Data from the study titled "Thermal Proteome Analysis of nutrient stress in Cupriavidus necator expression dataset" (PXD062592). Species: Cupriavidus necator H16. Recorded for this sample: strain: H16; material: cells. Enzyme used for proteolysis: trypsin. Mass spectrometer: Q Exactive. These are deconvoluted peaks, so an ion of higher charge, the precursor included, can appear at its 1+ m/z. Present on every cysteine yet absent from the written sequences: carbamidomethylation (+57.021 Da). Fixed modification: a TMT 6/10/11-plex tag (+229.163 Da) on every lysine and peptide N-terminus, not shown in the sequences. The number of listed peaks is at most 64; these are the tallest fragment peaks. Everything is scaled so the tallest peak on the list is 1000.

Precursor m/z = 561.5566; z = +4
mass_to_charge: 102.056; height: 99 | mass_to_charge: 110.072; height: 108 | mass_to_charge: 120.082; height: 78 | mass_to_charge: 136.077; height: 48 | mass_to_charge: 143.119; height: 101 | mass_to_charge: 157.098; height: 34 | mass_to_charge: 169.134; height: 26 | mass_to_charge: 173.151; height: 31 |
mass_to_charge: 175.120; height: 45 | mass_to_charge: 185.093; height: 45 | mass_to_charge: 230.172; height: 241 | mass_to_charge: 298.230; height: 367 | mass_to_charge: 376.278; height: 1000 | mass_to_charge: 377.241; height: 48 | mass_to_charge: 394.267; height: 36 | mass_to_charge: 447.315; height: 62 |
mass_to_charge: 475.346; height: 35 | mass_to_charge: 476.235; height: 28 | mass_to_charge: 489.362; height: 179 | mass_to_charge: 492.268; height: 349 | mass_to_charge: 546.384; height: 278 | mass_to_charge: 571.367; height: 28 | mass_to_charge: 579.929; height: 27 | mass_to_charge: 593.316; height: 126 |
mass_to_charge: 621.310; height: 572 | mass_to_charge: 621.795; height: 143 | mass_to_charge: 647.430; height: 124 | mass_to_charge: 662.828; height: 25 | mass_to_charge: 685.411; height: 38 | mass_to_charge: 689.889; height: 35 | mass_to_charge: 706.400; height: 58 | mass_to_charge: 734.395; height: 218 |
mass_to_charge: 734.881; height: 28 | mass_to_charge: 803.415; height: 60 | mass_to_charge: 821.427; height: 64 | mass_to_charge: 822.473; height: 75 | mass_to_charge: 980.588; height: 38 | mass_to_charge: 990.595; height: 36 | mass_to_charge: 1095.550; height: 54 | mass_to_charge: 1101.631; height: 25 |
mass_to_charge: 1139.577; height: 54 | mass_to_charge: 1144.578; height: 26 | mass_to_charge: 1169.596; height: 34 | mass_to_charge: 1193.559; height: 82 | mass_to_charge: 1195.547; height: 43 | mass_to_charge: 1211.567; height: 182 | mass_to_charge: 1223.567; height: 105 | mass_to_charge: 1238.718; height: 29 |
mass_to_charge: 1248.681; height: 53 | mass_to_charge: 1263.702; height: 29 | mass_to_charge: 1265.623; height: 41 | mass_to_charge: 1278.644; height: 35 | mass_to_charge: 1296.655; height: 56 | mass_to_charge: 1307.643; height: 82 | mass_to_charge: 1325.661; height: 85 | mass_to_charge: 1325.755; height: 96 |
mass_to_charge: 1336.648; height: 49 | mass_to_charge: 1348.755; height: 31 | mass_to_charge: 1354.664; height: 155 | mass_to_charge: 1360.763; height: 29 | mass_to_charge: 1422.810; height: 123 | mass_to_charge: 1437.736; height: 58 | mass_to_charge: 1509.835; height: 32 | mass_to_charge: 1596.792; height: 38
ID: FDELSPSVDLLETGIK, carrying a sodium ion in place of a proton (+21.982 Da) at an undetermined site - fairly confident
What each peak is:
y1	376.278
b3	621.310
b2	492.268
y3	546.384
intact tag	230.172
b4	734.395
y2	489.362
b10	1354.664
a3	593.316
y4	647.430
y11	1422.810
E immonium	102.056
y10	1325.755
F immonium	120.082
b5	821.427
b5-H2O	803.415
a4	706.400
b1	377.241
int(SP)	185.093
b12	1596.792
int(SP-CO)	157.098
y12	1509.835
y9	1238.718